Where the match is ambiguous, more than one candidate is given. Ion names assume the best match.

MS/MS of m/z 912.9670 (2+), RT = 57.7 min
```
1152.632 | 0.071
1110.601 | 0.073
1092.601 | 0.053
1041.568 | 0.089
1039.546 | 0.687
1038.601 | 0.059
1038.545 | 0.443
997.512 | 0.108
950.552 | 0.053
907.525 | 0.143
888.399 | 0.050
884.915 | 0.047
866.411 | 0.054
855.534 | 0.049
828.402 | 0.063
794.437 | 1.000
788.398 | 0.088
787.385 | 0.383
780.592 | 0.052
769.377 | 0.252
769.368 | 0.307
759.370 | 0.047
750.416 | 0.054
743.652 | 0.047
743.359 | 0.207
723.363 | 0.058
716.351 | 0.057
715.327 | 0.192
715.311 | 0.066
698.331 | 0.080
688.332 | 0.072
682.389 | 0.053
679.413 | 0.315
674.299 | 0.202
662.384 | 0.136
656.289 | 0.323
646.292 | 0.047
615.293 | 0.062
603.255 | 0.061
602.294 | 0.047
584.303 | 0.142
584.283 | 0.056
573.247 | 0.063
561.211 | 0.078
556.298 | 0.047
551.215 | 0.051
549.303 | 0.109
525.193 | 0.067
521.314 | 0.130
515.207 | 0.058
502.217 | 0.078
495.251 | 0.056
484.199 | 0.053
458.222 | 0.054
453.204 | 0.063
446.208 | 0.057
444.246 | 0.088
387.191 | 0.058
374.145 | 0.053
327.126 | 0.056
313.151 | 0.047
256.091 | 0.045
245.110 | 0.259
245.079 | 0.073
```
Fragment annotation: 1038.55 is y9, 787.39 is b8, 656.29 is b7-H2O, 679.41 is internal-PLLQNL, 769.37 is b8-H2O, 245.11 is y2, 674.30 is b7, 715.33 is y6, 997.51 is b10, 1110.60 is b11, 828.40 is y7, 603.26 is b6, 866.41 is b9-H2O, 1092.60 is b11-H2O
Peptide candidates:
  ATLDDSALPLLQNLDPE 0.85
  something else 0.15
Modified residues: none
Precursor mass error: +2.3 ppm
Share of listed intensity explained: 35%
Protein: Chemotaxis protein CheA (cheAI, A0A0H3C5E9)
Location: 224-240
Neutral mass: 1823.919 Da
Specificity: one end was not made by the enzyme
Residues whose order the peaks leave open: A1-S6, P9-L10, Q12-D15, P16-E17

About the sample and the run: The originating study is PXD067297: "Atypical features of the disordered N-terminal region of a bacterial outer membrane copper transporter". The biological source of the sample is Caulobacter vibrioides NA1000. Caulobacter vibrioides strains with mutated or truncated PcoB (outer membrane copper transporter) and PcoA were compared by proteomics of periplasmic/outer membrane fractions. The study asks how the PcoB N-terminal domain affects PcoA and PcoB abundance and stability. Conditions of this sample: strain: NA1000; medium: PYE. Digestion: trypsin. Measured on timsTOF Pro.